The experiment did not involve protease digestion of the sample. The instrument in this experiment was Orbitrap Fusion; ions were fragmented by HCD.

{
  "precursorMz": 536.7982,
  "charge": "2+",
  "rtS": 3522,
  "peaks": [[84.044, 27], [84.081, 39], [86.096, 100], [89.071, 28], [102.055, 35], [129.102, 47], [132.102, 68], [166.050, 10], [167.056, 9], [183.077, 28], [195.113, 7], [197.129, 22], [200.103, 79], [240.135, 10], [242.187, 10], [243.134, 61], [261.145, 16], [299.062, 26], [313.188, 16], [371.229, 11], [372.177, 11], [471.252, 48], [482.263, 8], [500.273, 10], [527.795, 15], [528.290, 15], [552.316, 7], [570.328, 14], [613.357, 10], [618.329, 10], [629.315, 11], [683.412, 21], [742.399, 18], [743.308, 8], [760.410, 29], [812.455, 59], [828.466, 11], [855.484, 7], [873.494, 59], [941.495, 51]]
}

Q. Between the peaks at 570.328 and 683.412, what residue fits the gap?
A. Spacing 113.084 -> leucine or isoleucine (L/I), residue mass 113.084.

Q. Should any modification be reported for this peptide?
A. No, nothing to report.

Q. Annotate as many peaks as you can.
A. [(84.044, "immonium E-18"), (84.081, "immonium K-17"), (86.096, "immonium L/I"), (102.055, "immonium E"), (132.102, "y1"), (183.077, "b2-17"), (200.103, "b2"), (242.187, "internal IK"), (243.134, "y2-18"), (261.145, "y2"), (313.188, "b3"), (371.229, "internal IKE"), (372.177, "y3-18"), (471.252, "b8(2+)"), (500.273, "internal KELE"), (527.795, "prec-18(2+)"), (528.290, "prec-17(2+)"), (552.316, "b5-18"), (570.328, "b5"), (683.412, "b6"), (742.399, "y6-18"), (760.410, "y6"), (812.455, "b7"), (855.484, "y7-18"), (873.494, "y7"), (941.495, "b8")]

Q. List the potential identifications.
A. AQIKELEEL
Probability correct: 99%

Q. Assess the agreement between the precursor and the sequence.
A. +0.6 ppm, based on a calculated m/z of 536.7979.

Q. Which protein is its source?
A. Nuclear mitotic apparatus protein 1 (NUMA1, Q14980), residues 1075 to 1083.